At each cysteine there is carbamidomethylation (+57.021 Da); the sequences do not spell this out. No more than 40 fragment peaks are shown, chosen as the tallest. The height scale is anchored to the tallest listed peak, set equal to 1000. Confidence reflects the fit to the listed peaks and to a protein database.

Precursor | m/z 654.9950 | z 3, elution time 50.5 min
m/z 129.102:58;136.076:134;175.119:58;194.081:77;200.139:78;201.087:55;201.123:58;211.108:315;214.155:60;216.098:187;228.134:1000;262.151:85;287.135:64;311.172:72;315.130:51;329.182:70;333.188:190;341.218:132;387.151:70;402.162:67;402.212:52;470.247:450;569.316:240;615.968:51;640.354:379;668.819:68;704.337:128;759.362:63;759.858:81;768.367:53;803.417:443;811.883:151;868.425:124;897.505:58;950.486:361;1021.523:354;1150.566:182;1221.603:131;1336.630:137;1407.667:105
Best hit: VQLSQADAEAFYAVHASR
Confidence: very high
Chemical formula: C86H131N25O28
Calculated monoisotopic mass: 1961.9595 Da
Matched intensity: 95%
Bond coverage: 16 of 17
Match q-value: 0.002
Measured neutral mass: 1961.963 Da
Order not fixed by the main ion series: V1-Q2
Interpreted peaks:
mz,ion
136.08,immonium Y
175.12,y1
200.14,a2
201.09,int. AE
201.12,int. LS
211.11,b2-NH3
216.10,int. SQ
228.13,b2
262.15,y2
287.14,int. SQA
311.17,int. QLS-H2O
315.13,int. QAD
329.18,int. QLS
333.19,y3
341.22,b3
387.15,int. ADAE
402.16,int. SQAD
402.21,y7^2
470.25,y4
569.32,y5
640.35,y6
668.82,y12^2
704.34,y13^2
759.36,y14-H2O^2
759.86,y14-NH3^2
768.37,y14^2
803.42,y7
811.88,y15^2
868.43,y16^2
950.49,y8
1021.52,y9
1150.57,y10
1221.60,y11
1336.63,y12
1407.67,y13

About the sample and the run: The study covers Sulfurospirillum multivorans and Sulfurospirillum cavolei NBRC 109482. Sample conditions: material: cells; extract: crude extract, short SDS gel cleanup. The proteins were cleaved with trypsin. Measured on Orbitrap Fusion (HCD).